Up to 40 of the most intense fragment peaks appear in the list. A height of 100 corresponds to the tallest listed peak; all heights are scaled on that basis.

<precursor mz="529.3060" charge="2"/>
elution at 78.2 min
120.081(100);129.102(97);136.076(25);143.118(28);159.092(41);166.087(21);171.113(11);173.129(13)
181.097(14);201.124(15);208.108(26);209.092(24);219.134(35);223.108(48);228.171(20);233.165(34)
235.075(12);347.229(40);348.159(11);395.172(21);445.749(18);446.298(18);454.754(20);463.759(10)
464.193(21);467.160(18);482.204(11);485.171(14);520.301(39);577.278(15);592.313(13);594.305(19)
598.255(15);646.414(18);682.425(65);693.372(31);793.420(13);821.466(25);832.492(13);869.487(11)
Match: QPWSLVKSL (0.99)
PTMs: none
Elemental formula: C50H80N12O13
Theoretical neutral mass: 1056.5968 Da
Share of listed intensity explained: 39%
Backbone bonds with an ion: 6 of 8
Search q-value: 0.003
From protein: Protein Aster-A (GRAMD1A, Q96CP6)
Residues: 502-510
Protein's organism: Homo sapiens
Residues whose order the peaks leave open: Q1-P2, S4-L5
Peak labels: 159.092 -> W immonium, 347.229 -> y3, 520.301 -> precursor-18(2+), 219.134 -> y2, 693.372 -> b6-18, 208.108 -> b2-18, 821.466 -> b7-18, 209.092 -> b2-17, 395.172 -> b3-17, 454.754 -> b8-18(2+), 594.305 -> b5-18, 446.298 -> y4, 646.414 -> y6, 201.124 -> y2-18, 832.492 -> y7, 482.204 -> b4-17, 463.759 -> b8(2+)

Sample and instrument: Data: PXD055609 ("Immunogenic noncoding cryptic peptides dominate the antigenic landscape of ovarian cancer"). Organism: Homo sapiens. The study asks whether HLA class I presents immunogenic cryptic peptides from noncoding genomic regions in ovarian cancer. HLA-I immunopeptidomics combined with RNA sequencing was applied to five metastatic ovarian tumors, and prioritized cryptic peptides were tested for stimulation of autologous CD8+ T cells. Sample details: clinical group: metastatic ovarian cancer; extract: HLA class I immunopeptidome. The samples were not digested with a protease. How were the spectra acquired? On Orbitrap Eclipse, using HCD.